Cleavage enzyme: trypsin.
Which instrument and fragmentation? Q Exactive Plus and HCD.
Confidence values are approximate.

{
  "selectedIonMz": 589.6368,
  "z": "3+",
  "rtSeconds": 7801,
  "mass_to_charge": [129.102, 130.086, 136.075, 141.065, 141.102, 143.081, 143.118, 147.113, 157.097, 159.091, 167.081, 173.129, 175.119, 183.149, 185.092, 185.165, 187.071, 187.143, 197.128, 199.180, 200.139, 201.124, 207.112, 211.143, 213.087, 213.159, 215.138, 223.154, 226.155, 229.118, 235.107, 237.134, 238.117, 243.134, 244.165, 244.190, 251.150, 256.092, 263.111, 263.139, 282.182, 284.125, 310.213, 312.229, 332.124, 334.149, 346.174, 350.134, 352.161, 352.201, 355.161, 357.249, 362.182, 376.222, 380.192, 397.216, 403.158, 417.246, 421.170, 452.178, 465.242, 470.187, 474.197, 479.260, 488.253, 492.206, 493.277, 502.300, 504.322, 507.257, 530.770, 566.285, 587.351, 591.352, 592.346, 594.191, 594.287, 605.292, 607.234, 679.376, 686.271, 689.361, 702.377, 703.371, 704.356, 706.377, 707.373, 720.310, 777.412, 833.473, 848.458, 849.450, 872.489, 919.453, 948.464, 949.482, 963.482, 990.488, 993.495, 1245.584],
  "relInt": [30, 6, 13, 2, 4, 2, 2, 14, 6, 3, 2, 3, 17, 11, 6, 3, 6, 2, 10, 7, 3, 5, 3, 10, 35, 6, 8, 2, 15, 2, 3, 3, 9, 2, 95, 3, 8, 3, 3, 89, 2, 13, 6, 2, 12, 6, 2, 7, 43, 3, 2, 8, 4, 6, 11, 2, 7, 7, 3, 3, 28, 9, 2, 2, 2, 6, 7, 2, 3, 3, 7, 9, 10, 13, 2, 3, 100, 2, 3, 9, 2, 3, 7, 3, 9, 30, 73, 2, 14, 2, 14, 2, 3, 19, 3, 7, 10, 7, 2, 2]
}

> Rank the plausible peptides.
* DVHLEIPDAADSFIPK | 99%

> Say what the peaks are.
- y1, 147.113
- y2, 244.165
- y3, 357.249
- y4, 504.322
- y5, 591.352
- y6, 706.377
- y7, 777.412
- y8, 848.458
- y9, 963.482
- y10^2, 530.770
- b3, 352.161
- b4, 465.242
- b5, 594.287
- b6, 707.373
- b8, 919.453
- b9, 990.488
- y1-H2O, 129.102
- y1-NH3, 130.086
- y2-H2O, 226.155
- b3-H2O, 334.149
- b6-H2O, 689.361
- b12-H2O, 1245.584
- a6, 679.376
- AA internal, 143.081
- IP-CO internal, 183.149
- PD-CO internal, 185.092
- DA internal, 187.071
- SF-CO internal, 207.112
- IP internal, 211.143
- PD internal, 213.087
- LE-CO internal, 215.138
- HL-CO internal, 223.154
- SF internal, 235.107
- VH internal, 237.134
- LE internal, 243.134
- HL internal, 251.150
- PDA internal, 284.125
- DSF-H2O internal, 332.124
- DSF internal, 350.134
- PDAA internal, 355.161
- HLE-H2O internal, 362.182
- HLE internal, 380.192
- ADSF internal, 421.170
- PDAAD internal, 470.187
- VHLE internal, 479.260
- HLEI internal, 493.277

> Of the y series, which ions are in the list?
y1, y2, y3, y4, y5, y6, y7, y8, y9 and y10.

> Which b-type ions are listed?
b3, b4, b5, b6, b8 and b9.

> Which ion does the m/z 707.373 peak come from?
The signal at m/z 707.373 is annotated b6: the first 6 residues (DVHLEI), charge 1+.